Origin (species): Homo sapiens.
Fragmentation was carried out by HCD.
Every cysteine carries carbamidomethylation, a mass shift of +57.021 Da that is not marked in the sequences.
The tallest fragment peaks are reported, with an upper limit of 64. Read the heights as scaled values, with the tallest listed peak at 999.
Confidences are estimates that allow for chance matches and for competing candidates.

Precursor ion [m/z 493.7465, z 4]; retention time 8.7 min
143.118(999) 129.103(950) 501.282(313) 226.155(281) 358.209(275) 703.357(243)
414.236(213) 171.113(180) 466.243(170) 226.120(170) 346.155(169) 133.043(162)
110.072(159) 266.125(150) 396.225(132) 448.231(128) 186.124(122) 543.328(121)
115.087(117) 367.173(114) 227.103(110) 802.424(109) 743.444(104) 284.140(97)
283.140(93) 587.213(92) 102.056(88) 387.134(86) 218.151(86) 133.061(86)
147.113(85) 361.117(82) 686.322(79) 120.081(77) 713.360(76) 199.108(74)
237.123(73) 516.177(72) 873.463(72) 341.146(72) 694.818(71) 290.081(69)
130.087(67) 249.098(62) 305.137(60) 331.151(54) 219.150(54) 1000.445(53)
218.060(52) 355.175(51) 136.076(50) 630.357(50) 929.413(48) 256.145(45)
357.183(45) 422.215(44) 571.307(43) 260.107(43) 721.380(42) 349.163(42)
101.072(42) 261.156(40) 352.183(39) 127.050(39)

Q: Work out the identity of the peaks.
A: a2 = 143.118, y3 = 358.209, y6 = 703.357, internal-GDKL = 414.236, b2 = 171.113, internal-CGK = 346.155, imm C(cam) = 133.043, y5 = 543.328, y7 = 802.424, internal-PECEA = 587.213, imm E = 102.056, internal-PEC = 387.134, y1 = 133.061, internal-CEA = 361.117, internal-PECE = 516.177, y8 = 873.463, y12^2+ = 694.818, y2 = 261.156, y6^2+ = 352.183

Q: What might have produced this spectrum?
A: AVGDKLPECEAVCGKPKN
How sure: almost certain, 99%

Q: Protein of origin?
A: Haptoglobin (HP, P00738), residues 137 to 154 (shared; other genes: 1).

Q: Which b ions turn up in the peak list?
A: b2.

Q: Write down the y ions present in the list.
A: y1, y2, y3, y5, y6, y7, y8 and y12.

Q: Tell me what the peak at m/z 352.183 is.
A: At m/z 352.183 the ion is y6^2+, which denotes the last 6 residues (CGKPKN), charge 2+.